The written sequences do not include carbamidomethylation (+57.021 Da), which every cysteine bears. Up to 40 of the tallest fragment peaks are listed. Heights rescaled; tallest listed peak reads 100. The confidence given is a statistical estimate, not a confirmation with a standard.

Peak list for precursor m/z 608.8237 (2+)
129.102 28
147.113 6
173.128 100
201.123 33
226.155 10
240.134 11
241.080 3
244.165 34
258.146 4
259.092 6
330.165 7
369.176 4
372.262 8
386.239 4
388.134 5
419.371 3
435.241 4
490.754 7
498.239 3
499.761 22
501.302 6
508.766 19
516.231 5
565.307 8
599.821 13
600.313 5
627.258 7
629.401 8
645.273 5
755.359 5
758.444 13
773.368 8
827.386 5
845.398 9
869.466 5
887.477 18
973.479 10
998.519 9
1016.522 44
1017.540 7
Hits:
#1 SIEEEKEKPK	0.99
Mods: none; Calculated mass: 1215.6347 Da; Error: -1.5 ppm; Intensity explained: 90%; Cleavages seen: 9 of 9; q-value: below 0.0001; Organism: Mus musculus
Peak identities: y1 = 147.113, y2 = 244.165, y3 = 372.262, y4 = 501.302, y5 = 629.401, y6 = 758.444, y7 = 887.477, y8 = 1016.522, y8^2+ = 508.766, y9^2+ = 565.307, b2 = 201.123, b3 = 330.165, b7 = 845.398, b8 = 973.479, y1-18 = 129.102, y2-18 = 226.155, y7-18 = 869.466, y7-18^2+ = 435.241, y8-18 = 998.519, y8-18^2+ = 499.761, b7-18 = 827.386, a2 = 173.128, parent-18^2+ = 599.821, parent-17^2+ = 600.313, internal-EK-18 = 240.134, internal-EE-18 = 241.080, internal-EK = 258.146, internal-EE = 259.092, internal-KEK = 386.239, internal-EEE = 388.134, internal-EEEK = 516.231

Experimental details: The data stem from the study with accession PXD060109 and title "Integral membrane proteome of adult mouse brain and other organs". Sample organism: Mus musculus. Experimental condition: genotype: wild type; material: lung; extract: integral membrane fraction (carbonate-extracted); time: adult. For digestion, trypsin was used.